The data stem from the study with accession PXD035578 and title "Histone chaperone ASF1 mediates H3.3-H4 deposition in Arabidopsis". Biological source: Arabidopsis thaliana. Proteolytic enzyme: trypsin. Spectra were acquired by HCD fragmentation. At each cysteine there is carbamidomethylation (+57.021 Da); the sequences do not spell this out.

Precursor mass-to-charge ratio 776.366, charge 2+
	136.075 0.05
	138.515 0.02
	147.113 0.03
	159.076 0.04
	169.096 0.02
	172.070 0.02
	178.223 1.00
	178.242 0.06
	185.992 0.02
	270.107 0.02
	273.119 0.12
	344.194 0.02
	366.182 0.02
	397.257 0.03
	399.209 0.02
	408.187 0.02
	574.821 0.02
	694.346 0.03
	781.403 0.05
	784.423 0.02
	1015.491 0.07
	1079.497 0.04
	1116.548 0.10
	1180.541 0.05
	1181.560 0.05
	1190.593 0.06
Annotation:
ion	m/z
y1 +K	147.11
y3 +HI	397.26
y8	1079.50
y9 +T	1180.54
b2 +TG	159.08
b3 +N	273.12
y6-CH4SO	781.40
y9-CH4SO	1116.55
Call: TGNVTSFWM[Oxidation]DHIK (confidence 0.90)
Mods: oxidation on M9; Calculated monoisotopic mass: 1550.7188 Da; Explained intensity: 22%; Cleavages seen: 6 of 12; Observed mass: 1550.717 Da; Order not shown by the fragments: T1-G2, S6-D10, H11-I12